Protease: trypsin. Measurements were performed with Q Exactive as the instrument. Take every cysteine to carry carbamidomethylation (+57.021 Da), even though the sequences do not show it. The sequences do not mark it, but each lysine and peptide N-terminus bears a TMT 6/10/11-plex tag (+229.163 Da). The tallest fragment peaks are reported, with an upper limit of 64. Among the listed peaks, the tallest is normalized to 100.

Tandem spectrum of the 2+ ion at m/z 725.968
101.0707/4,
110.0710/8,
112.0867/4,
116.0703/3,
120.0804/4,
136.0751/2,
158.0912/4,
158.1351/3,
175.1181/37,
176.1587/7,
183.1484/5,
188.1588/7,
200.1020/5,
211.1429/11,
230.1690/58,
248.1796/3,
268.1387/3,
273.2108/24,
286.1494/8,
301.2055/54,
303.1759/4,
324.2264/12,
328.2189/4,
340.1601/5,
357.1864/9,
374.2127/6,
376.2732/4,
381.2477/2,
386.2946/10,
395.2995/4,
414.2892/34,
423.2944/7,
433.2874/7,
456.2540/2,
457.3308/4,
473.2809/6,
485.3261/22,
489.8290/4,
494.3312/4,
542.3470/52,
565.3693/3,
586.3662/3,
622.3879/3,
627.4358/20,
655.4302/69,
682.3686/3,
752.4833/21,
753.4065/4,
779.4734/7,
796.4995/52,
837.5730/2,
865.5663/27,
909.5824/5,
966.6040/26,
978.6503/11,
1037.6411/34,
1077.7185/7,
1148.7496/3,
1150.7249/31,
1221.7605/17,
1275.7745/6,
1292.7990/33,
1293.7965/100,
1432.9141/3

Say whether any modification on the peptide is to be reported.
No modifications to list.

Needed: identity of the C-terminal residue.
Arginine [R].

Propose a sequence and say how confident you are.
{"ALAGIPLLVAQR": 0.99}

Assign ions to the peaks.
655.4302 b5; 230.1690 intact tag; 301.2055 b1; 796.4995 y7; 542.3470 b4; 175.1181 y1; 414.2892 b2; 1037.6411 y10; 1150.7249 y11; 865.5663 b7; 966.6040 y9; 273.2108 a1; 485.3261 b3; 752.4833 b6; 627.4358 a5; 324.2264 IPL internal; 978.6503 b8; 211.1429 IP internal; 386.2946 a2; 357.1864 y3-NH3; 286.1494 y2-NH3; 779.4734 y7-NH3; 1077.7185 b9; 423.2944 PLLV internal; 473.2809 y4; 374.2127 y3; 183.1484 IP-CO internal; 909.5824 y8; 200.1020 AQ internal; 112.0867 imm. R-NH3; 494.3312 PLLVA internal; 303.1759 y2; 158.0912 y1-NH3; 101.0707 imm. Q; 457.3308 a3; 586.3662 y5; 1148.7496 b10; 622.3879 PLLVAQ internal; 456.2540 y4-NH3; 381.2477 GIPL internal; 837.5730 a7

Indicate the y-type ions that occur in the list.
y1, y2, y3, y4, y5, y7, y8, y9, y10 and y11.

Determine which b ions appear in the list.
b1, b2, b3, b4, b5, b6, b7, b8, b9 and b10.